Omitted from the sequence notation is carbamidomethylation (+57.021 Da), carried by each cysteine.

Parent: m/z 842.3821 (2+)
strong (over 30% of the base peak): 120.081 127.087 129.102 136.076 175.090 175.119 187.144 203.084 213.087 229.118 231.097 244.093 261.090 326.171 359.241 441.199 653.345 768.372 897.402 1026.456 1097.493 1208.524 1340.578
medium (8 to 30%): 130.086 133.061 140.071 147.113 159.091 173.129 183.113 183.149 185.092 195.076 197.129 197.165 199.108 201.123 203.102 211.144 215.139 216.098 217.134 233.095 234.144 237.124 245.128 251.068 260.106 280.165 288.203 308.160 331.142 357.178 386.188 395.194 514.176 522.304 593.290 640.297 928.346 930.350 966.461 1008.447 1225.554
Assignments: 136.076 [immonium Y]; 175.119 [y1]; 187.144 [internal TL-CO]; 197.129 [internal TL-H2O]; 201.123 [internal LD-CO]; 203.102 [a2]; 213.087 [b2-H2O]; 215.139 [internal TL]; 216.098 [internal DQ-CO]; 229.118 [internal LD]; 231.097 [b2]; 244.093 [internal DQ]; 288.203 [y2]; 326.171 [b3-H2O]; 357.178 [internal LDQ]; 359.241 [y3]; 441.199 [b4-H2O]; 522.304 [y4]; 640.297 [b6-H2O]; 653.345 [y5]; 768.372 [y6]; 1008.447 [y8-H2O]; 1026.456 [y8]; 1097.493 [y9]; 1208.524 [y10-NH3]; 1225.554 [y10]; 1340.578 [y11]
Best match: ETLDQAEEDMYALR
ID confidence: 99%
Other candidates: none close
Calculated monoisotopic mass: 1682.7458 Da
Precursor error: +2.3 ppm
Cleavages seen: 11 of 13
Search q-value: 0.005
Measured neutral mass: 1682.750 Da

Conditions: Tissue lysed in urea buffer with protease inhibitors, 10 kDa ultrafiltration, TCEP reduction, iodoacetamide alkylation, acetone precipitation, trypsin digestion, C18 desalting; Easy-nanoLC 1200 with Q Exactive Plus, positive mode, HCD data-dependent acquisition. Sample conditions: organism: Heteractis magnifica; material: tentacle tissue. The proteins had been digested by trypsin. Precursor fragmentation: HCD.